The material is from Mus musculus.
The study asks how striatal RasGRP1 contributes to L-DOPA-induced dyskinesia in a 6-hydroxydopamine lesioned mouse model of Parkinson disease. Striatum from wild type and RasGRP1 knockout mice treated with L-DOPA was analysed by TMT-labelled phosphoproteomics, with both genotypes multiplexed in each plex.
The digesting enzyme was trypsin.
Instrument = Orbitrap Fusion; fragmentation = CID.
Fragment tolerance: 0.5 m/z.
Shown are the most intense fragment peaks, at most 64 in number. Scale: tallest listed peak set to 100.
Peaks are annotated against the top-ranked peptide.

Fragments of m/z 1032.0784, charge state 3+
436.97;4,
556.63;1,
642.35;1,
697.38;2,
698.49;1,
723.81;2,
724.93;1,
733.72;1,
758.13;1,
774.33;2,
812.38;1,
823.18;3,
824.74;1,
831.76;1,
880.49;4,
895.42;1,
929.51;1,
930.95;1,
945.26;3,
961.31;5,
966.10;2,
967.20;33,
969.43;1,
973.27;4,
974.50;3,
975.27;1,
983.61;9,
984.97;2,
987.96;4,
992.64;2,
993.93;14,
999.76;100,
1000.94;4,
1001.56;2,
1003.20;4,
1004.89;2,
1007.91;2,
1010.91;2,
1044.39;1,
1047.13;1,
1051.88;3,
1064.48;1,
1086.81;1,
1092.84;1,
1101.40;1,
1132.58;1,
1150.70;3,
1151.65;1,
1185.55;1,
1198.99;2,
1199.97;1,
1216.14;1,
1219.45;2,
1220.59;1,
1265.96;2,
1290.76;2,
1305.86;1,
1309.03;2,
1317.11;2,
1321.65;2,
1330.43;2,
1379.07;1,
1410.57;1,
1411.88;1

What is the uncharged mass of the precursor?
3093.213 Da, i.e. (m/z − 1.00728) × 3.

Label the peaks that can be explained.
y5 697.38, b7^2 436.97, b16^2 993.93, y9-18 1219.45, y14-18^2 961.31, b14-98^2 823.18, b15-98^2 880.49, b16-98^2 945.26, b19-98^2 1150.70, b22-98^2 1330.43, precursor-98^3 999.76, y5+i 698.49, y9-18+i 1220.59

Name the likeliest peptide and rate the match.
[TMT6plex]-GLMAGGRPEGQYS[Phospho]EDEDT[Phospho]DTEEYR
Confidence: 95%
Other possibilities: none

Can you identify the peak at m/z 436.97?
Ion: b7^2. m/z: 436.97. Corresponds to the first 7 residues (GLMAGGR), charge 2+.

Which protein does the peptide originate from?
Chaperone Ric-8A (Ric8a, Q3TIR3), residues 423 to 446.